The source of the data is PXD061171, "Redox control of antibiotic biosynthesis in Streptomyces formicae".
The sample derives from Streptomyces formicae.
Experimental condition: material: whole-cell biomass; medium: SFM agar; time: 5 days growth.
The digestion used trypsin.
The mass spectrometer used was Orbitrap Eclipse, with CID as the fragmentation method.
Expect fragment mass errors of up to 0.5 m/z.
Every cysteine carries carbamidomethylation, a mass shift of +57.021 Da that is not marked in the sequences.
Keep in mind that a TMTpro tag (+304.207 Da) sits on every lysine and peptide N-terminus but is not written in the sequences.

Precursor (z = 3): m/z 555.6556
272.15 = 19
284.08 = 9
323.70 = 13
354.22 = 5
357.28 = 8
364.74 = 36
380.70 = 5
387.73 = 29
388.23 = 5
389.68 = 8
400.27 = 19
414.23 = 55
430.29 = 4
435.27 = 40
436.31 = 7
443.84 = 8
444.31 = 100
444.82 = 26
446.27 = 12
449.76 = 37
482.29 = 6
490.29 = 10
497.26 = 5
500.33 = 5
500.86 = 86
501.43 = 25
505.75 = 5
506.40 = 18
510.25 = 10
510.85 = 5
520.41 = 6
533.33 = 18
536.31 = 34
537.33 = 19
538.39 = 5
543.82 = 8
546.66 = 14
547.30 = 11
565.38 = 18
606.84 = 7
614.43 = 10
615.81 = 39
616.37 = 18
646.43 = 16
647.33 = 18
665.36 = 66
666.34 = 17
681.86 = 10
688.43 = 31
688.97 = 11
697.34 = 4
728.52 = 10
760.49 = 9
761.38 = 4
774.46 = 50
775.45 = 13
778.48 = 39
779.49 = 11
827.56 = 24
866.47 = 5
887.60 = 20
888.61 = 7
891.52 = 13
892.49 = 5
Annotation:
* 272.15 = y2 +PR
* 435.27 = y3 +Y
* 536.31 = y4 +T
* 665.36 = y5 +E
* 778.48 = y6 +L
* 389.68 = y6(2+)
* 891.52 = y7 +I
* 446.27 = y7(2+)
* 510.25 = y8(2+) +Q
* 533.33 = b2 +DL
* 646.43 = b3 +L
* 774.46 = b4 +Q
* 887.60 = b5 +I
* 444.31 = b5(2+)
* 500.86 = b6(2+) +L
* 565.38 = b7(2+) +E
* 615.81 = b8(2+) +T
* 697.34 = b9(2+) +Y
* 647.33 = y5-H2O
* 380.70 = y6-H2O(2+)
* 606.84 = b8-H2O(2+)
* 688.43 = b9-H2O(2+)
* 436.31 = y3 isotope
* 666.34 = y5 isotope
* 775.45 = b4 isotope
* 779.49 = y6 isotope
* 888.61 = b5 isotope
* 892.49 = y7 isotope
Peptide call: DLLQILETYPR (prob. 0.99)
Chemical formula: C70[13C]7H126N16[15N]2O22 | Monoisotopic mass: 1663.9470 Da | Share of listed intensity explained: 59% | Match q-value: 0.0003 | Neutral mass: 1663.945 Da | Residues the ladder does not order: D1-L2, P10-R11